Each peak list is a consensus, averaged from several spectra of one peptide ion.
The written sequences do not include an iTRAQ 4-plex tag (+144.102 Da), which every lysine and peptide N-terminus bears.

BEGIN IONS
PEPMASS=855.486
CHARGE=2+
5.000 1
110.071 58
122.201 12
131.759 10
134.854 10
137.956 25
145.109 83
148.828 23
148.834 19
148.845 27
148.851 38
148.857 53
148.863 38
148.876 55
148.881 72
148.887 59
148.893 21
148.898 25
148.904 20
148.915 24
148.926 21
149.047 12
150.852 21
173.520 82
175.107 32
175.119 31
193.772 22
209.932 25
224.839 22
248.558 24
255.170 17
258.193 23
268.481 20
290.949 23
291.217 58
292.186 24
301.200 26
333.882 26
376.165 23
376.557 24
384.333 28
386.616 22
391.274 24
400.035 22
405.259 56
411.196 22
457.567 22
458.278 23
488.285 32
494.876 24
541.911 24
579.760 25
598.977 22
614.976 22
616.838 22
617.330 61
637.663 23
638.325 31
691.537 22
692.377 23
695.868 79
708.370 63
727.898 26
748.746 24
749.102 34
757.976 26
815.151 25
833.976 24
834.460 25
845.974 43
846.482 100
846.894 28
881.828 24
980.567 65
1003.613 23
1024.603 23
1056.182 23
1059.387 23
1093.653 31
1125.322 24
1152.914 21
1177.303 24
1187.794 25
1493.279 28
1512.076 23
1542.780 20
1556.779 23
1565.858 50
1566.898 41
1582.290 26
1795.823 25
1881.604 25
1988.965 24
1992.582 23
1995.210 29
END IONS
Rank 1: LTEEIKSSENK [99%]
Monoisotopic mass: 1708.9572 Da
Explained intensity: 20%
Backbone bonds with an ion: 7 of 10
Source protein: Merozoite surface protein 1 (MSP1, Q8I0U8)
Order not fixed by the main ion series: T2-E3, S7-E9
Matched peaks: 145.109 -> intact tag, 258.193 -> b1, 291.217 -> y1, 405.259 -> y2, 488.285 -> b3, 617.330 -> b4, 708.370 -> y5, 846.482 -> precursor-H2O++, 980.567 -> y6, 1093.653 -> y7

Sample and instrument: The sample is from Plasmodium falciparum. The technique used to fragment the peptides was HCD.